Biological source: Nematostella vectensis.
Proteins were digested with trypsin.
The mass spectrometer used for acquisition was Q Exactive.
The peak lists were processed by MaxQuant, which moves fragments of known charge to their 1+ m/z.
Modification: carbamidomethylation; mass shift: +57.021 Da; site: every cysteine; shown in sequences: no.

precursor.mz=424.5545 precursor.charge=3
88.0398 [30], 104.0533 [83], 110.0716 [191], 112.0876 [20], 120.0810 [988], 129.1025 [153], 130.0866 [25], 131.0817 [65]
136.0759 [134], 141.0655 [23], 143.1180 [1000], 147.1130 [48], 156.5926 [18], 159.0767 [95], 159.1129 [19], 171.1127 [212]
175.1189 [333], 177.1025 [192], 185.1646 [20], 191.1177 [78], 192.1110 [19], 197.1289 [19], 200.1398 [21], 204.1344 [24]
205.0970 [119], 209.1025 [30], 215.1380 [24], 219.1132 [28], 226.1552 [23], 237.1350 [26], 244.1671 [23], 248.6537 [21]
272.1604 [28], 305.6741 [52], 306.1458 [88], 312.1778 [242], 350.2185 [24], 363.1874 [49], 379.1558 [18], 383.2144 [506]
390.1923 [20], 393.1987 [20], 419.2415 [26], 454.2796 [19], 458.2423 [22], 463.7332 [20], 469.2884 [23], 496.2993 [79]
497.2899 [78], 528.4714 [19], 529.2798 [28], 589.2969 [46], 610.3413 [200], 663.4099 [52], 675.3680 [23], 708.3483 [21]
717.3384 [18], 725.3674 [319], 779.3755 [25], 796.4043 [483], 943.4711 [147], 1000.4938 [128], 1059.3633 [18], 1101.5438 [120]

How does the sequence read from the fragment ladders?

A neutral mass of 1270.642 Da follows from the precursor at m/z 424.5545 with charge 3+.

The y series goes from the C-terminus, and its starting value is water plus a proton (19.018):
y1 175.1189: +156.1011 = R
y2 312.1778: +137.0589 = H
y3 383.2144: +71.0366 = A
y4 496.2993: +113.0849 = L/I
y5 610.3413: +114.0420 = N
y6 725.3674: +115.0261 = D
y7 796.4043: +71.0369 = A
y8 943.4711: +147.0668 = F
y9 1000.4938: +57.0227 = G
y10 1101.5438: +101.0500 = T
From the final y ion to the full peptide (MH+): 170.11 = possibly A + V, or G + L/I (order not shown)

b series, read from the N-terminus, starting from a proton (1.007):
b2 171.1127: +170.1054 = possibly A + V, or G + L/I (order not shown)
b3 272.1604: +101.0477 = T

So far the sequence reads [170.1054 Da]TGFADNLAHR, with masses in place of the unread parts. Mass does not tell L from I, so L stands for either.

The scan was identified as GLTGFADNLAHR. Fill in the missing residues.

170.1054 = GL (calculated 170.106)
The peptide's calculated mass is 1270.642 Da.

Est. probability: 0.99
Interpreted peaks: [(88.04, "immonium D"), (110.07, "immonium H"), (112.09, "immonium R-NH3"), (120.08, "immonium F"), (131.08, "int TG-CO"), (141.07, "int TG-H2O"), (143.12, "a2"), (156.59, "y2++"), (159.08, "int TG"), (171.11, "b2"), (175.12, "y1"), (177.10, "int GF-CO"), (191.12, "int FA-CO"), (192.11, "y3++"), (197.13, "int LT-H2O"), (205.10, "int GF"), (209.10, "int AH"), (215.14, "int LT"), (219.11, "int FA"), (244.17, "a3"), (248.65, "y4++"), (272.16, "b3"), (305.67, "y5++"), (306.15, "int TGF"), (312.18, "y2"), (363.19, "y6++"), (383.21, "y3"), (390.19, "y7-NH3++"), (458.24, "b5-H2O"), (496.30, "y4"), (529.28, "b6-H2O"), (610.34, "y5"), (708.35, "y6-NH3"), (725.37, "y6"), (779.38, "y7-NH3"), (796.40, "y7"), (943.47, "y8"), (1000.49, "y9"), (1101.54, "y10")]